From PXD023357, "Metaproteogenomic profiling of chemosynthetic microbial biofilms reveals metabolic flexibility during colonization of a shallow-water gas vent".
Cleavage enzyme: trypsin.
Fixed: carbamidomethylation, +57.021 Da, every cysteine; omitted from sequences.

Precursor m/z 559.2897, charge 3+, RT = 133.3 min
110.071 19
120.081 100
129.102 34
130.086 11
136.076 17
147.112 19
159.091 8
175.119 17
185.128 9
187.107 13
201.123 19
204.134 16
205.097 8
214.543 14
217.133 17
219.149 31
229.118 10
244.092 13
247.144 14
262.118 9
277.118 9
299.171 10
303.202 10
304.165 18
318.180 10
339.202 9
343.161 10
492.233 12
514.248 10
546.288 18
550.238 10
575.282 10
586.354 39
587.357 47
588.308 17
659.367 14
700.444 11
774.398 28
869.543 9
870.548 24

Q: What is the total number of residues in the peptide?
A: It contains 15 residues.

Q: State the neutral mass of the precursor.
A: By the relation M = (m/z − 1.00728) × 3, M is 1674.847 Da.

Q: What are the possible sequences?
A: IANFEIDVDINEVGK - confident, 99%

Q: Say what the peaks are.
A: 147.112 = y1 | 204.134 = y2 | 303.202 = y3 | 546.288 = y5 | 659.367 = y6 | 774.398 = y7 | 185.128 = b2 | 299.171 = b3 | 575.282 = b5 | 129.102 = y1-H2O | 130.086 = y1-NH3 | 187.107 = y2-NH3 | 343.161 = internal DIN | 120.081 = F immonium